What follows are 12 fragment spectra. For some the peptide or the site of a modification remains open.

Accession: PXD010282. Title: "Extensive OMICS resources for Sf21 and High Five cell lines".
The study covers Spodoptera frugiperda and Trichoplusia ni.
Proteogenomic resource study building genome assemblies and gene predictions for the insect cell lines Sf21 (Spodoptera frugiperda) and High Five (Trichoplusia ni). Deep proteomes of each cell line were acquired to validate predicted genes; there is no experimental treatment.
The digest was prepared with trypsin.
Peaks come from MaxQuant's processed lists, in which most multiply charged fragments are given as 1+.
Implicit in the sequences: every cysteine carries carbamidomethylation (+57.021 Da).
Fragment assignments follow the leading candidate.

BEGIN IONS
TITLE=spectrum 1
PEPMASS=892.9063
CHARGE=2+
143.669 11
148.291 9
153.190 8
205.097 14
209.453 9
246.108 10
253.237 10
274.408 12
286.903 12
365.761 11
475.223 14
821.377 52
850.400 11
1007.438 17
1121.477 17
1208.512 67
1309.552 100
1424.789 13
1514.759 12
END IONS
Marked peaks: {"205.10": "b2", "246.11": "int. GTS", "475.22": "y5", "821.38": "y9", "1007.44": "y11", "1121.48": "y12", "1208.51": "y13", "1309.55": "y14"}
Likeliest peptide: FGASLTSNN(+0.98)AGTSTGEGGR [80%]
Observed mass: 1783.798 Da

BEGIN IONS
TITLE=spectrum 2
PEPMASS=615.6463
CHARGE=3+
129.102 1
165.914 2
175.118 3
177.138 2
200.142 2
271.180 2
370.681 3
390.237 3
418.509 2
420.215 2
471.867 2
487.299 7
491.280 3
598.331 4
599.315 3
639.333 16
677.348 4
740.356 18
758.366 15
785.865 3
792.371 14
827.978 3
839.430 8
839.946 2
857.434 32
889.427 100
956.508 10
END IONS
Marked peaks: {"129.10": "y1-H2O", "370.68": "b8-H2O++", "390.24": "y4", "420.22": "b9-H2O++", "491.28": "y5", "677.35": "y7", "740.36": "b8-H2O", "758.37": "b8", "792.37": "y8", "839.43": "b9-H2O", "857.43": "b9", "889.43": "y9", "956.51": "b10"}
Likeliest peptide: KN(+0.98)GVEGATVVPDGETVGSK [80%]
Observed mass: 1843.917 Da

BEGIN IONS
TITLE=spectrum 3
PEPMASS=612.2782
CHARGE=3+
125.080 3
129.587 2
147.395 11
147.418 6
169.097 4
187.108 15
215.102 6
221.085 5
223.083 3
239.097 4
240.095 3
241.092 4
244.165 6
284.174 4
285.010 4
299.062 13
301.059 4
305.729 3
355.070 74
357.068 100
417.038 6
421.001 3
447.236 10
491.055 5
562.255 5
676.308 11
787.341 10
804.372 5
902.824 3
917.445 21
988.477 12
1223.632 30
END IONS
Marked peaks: {"187.11": "a2", "215.10": "b2", "284.17": "y2", "447.24": "y3", "562.26": "y4", "676.31": "y5", "787.34": "y6-NH3", "804.37": "y6", "917.45": "y7", "988.48": "y8"}
Likeliest peptide: VDTSSDNQALQNN(+0.98)YHK [90%]; alternatively VDTSSDNQALQN(+0.98)NYHK [10%]
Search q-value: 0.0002 | Protein: Pseudouridylate synthase 7 homolog (LOC113495350, A0A7E5VNC8) | Observed mass: 1833.813 Da

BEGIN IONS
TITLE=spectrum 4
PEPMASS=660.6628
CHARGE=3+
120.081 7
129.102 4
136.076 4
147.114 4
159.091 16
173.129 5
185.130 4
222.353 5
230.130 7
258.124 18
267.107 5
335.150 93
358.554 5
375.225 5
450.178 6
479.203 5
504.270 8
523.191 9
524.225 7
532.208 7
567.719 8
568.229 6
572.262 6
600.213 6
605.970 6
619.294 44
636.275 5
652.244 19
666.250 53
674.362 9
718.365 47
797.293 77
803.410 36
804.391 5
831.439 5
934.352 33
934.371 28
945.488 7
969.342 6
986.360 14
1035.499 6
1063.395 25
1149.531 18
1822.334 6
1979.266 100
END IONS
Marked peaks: {"120.08": "imm. F", "129.10": "y1-H2O", "147.11": "y1", "375.23": "y3", "504.27": "y4", "619.29": "y5", "674.36": "b5", "718.37": "y6", "803.41": "b6", "831.44": "y7", "945.49": "y8", "1035.50": "b8", "1149.53": "b9"}
Likeliest peptide: FRIEQEMTNLVN(+0.98)ELDK [99%]
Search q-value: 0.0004 | Protein: Protein FAM136A (LOC118280027, A0A2H1W909) | Observed mass: 1978.967 Da

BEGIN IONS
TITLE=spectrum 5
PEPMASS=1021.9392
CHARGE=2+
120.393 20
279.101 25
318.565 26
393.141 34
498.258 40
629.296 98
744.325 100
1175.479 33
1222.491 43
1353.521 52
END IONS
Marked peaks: {"393.14": "int. GGYD", "498.26": "y4", "629.30": "y5", "744.33": "y6", "1222.49": "y10", "1353.52": "y11"}
Likeliest peptide: LAGGYDLMAEYDN(+0.98)MYSTK [90%]
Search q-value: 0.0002 | Protein: Antichymotrypsin-2-like isoform X1 (LOC113492637, A0A7E5VCJ0) | Observed mass: 2041.864 Da

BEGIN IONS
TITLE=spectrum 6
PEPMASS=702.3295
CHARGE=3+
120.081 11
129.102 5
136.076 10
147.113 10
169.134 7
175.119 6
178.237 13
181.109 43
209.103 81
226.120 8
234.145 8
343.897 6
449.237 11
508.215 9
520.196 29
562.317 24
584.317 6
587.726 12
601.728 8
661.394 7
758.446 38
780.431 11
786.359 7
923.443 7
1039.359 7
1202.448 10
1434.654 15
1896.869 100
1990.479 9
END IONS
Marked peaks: {"120.08": "imm. F", "129.10": "y1-H2O", "136.08": "imm. Y", "147.11": "y1", "181.11": "a2", "209.10": "b2", "234.15": "y2", "449.24": "y5", "562.32": "y6", "661.39": "y7", "758.45": "y8", "786.36": "y14++", "1434.65": "y13", "1896.87": "y17"}
Likeliest peptide: HAPDIHNDDYFPVLGASSK + a sodium ion in place of a proton (+21.982 Da) (site open) [90%]
Protein: Protein CDV3 homolog (LOC113504094, A0A7E5WMP0) | Observed mass: 2103.967 Da

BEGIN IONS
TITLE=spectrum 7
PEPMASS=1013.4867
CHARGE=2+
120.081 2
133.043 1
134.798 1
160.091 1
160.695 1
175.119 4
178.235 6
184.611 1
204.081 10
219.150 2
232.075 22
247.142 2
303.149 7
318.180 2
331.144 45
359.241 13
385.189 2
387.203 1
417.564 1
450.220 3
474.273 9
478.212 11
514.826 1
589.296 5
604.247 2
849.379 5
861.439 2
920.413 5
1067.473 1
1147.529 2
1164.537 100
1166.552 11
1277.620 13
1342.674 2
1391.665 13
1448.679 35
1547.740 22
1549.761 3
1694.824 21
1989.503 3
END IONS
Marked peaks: {"120.08": "imm. F", "133.04": "a1", "175.12": "y1", "204.08": "a2", "219.15": "int. VF-CO", "232.08": "b2", "247.14": "int. VF", "303.15": "a3", "318.18": "int. AVF", "331.14": "b3", "359.24": "y3", "450.22": "a4", "474.27": "y4", "478.21": "b4", "589.30": "y5", "849.38": "y7", "861.44": "b8", "920.41": "y8", "1067.47": "y9", "1164.54": "y10", "1277.62": "y11", "1391.67": "y12", "1448.68": "y13", "1547.74": "y14", "1694.82": "y15"}
Likeliest peptide: CAVFVGNLPFAMEDDALR as its M+1 isotope [99%]
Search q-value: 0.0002 | Protein: Nucleolar protein 12-like (LOC113494859, A0A7E5VLF4) | Observed mass: 2024.959 Da (M+1 peak)

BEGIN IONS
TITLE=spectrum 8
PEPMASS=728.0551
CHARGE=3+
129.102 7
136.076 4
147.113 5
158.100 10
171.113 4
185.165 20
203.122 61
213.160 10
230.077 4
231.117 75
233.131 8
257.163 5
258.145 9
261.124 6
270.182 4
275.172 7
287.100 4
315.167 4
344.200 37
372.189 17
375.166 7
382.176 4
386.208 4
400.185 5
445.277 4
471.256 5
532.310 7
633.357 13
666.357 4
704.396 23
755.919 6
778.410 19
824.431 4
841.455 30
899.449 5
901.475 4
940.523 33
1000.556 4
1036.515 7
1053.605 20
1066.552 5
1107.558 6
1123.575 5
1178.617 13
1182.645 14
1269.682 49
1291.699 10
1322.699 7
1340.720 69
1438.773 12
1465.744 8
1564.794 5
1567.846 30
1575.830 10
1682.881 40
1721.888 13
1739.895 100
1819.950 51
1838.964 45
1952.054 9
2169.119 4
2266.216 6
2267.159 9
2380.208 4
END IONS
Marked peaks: {"129.10": "y1-H2O", "147.11": "y1", "171.11": "int. GI", "185.17": "int. VI-CO", "203.12": "a2", "213.16": "int. VI", "230.08": "int. GN(+0.98)G", "231.12": "b2", "257.16": "y2-H2O", "258.15": "y2-NH3", "270.18": "int. IVG", "275.17": "y2", "287.10": "int. GN(+0.98)GG", "344.20": "b3", "445.28": "y4", "532.31": "y5", "633.36": "y6", "704.40": "y7", "755.92": "y15++", "824.43": "b9-H2O", "841.46": "y8", "940.52": "y9", "1053.61": "y10", "1182.65": "y11", "1269.68": "y12", "1322.70": "y13-H2O", "1340.72": "y13", "1567.85": "y16", "1682.88": "y17", "1721.89": "y18-H2O", "1739.90": "y18", "1838.96": "y19", "1952.05": "y20"}
Likeliest peptide: MVIVGN(+0.98)GGIASEIVHATSGIQK [95%]
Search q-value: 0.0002 | Protein: Pyridine nucleotide-disulfide oxidoreductase domain-containing protein 1 (LOC113507912, A0A7E5X2Q4) | Observed mass: 2181.143 Da

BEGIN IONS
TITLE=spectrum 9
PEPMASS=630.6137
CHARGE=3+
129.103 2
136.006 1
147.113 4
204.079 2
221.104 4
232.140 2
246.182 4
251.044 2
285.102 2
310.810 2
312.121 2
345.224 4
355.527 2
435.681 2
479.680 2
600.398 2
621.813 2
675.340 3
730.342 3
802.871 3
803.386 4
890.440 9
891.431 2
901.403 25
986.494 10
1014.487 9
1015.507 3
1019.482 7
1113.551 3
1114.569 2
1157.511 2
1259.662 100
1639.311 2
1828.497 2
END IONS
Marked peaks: {"221.10": "b2-CH4SO", "232.14": "y2", "285.10": "b2", "345.22": "y3", "435.68": "b7++", "675.34": "y6", "802.87": "y14++", "803.39": "y7", "890.44": "y8", "1019.48": "y9"}
Likeliest peptide: M(+15.99)HN(+0.98)GLYHESQTNDLGR as its M+1 isotope [85%]
Protein: Protein detached (LOC113501806, A0A7E5WEL5) | Observed mass: 1888.819 Da (M+1 peak)

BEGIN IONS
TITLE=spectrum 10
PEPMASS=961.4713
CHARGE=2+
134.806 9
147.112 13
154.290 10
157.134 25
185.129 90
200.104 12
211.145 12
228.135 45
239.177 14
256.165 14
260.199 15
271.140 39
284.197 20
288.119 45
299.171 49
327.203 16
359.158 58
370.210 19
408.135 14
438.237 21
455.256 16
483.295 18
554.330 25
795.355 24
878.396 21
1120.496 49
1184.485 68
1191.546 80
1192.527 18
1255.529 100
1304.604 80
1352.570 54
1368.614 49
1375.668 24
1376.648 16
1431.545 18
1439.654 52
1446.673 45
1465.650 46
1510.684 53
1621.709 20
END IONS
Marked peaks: {"147.11": "y1", "157.13": "a2", "185.13": "b2", "200.10": "int. QA", "228.14": "int. VQ", "256.17": "int. AAL", "260.20": "y2", "271.14": "int. QAA", "284.20": "b3", "299.17": "int. AVQ", "327.20": "int. AALA", "370.21": "int. AVQA", "483.30": "b5", "554.33": "b6", "795.36": "y6", "878.40": "y7-CH4SO", "1120.50": "y9-CH4SO", "1184.49": "y9", "1255.53": "y10", "1368.61": "y11", "1439.65": "y12", "1510.68": "y13", "1621.71": "y14-NH3"}
Likeliest peptide: LAVQAALANQM(+15.99)SW(+31.99)DDIK [85%]
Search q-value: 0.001 | Protein: Nuclear export mediator factor NEMF (LOC113504953, A0A7E5WRL0) | Observed mass: 1920.928 Da

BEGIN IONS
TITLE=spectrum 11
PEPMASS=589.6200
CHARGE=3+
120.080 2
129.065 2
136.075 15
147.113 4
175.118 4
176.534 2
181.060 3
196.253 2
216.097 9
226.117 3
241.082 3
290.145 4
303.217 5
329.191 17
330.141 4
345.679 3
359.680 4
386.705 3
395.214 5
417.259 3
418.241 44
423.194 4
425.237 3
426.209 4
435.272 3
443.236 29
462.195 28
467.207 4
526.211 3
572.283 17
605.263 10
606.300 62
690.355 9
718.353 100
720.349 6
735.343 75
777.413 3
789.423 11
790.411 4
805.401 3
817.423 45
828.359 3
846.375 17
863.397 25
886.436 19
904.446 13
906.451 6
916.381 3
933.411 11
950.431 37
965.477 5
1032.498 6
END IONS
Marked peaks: {"120.08": "imm. F", "136.08": "imm. Y", "175.12": "y1", "216.10": "int. SQ", "329.19": "y3", "359.68": "b6++", "417.26": "b3", "423.19": "y7-H2O++", "426.21": "y4-NH3", "443.24": "y4", "467.21": "y8-NH3++", "572.28": "b5-NH3", "606.30": "y5", "690.36": "a6", "718.35": "b6", "735.34": "y6", "789.42": "a7", "817.42": "b7", "846.38": "y7-NH3", "863.40": "y7", "886.44": "b8-H2O", "904.45": "b8", "933.41": "y8-NH3", "950.43": "y8", "1032.50": "b9"}
Likeliest peptide: IFRN(+0.98)GEVSQEYNGPR [90%]
Protein: Protein disulfide-isomerase (LOC113501793, A0A7E5WEJ6) | Observed mass: 1765.838 Da

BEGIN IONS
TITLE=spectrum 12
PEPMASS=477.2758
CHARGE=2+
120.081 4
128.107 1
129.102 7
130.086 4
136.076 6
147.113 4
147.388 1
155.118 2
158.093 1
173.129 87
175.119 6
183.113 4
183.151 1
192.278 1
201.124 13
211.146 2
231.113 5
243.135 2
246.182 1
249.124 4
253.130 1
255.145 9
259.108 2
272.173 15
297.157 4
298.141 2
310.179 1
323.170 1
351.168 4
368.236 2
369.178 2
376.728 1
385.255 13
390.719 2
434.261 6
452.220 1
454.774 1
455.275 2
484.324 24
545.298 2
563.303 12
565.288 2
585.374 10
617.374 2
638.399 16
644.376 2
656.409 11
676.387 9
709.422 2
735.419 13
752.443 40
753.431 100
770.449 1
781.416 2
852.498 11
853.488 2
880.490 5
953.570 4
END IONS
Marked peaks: {"158.09": "y1-NH3", "173.13": "a2", "175.12": "y1", "183.11": "b2-H2O", "183.15": "int. LP-CO", "201.12": "b2", "211.15": "int. LP", "255.15": "y2-NH3", "272.17": "y2", "298.14": "b3", "351.17": "b4-H2O", "369.18": "b4", "385.26": "y3", "452.22": "b5-H2O", "484.32": "y4", "585.37": "y5", "638.40": "y6-H2O", "656.41": "y6", "735.42": "y7-H2O", "753.43": "y7", "852.50": "y8"}
Likeliest peptide: TVN(-17.03)ATVLPR [75%]
Observed mass: 952.537 Da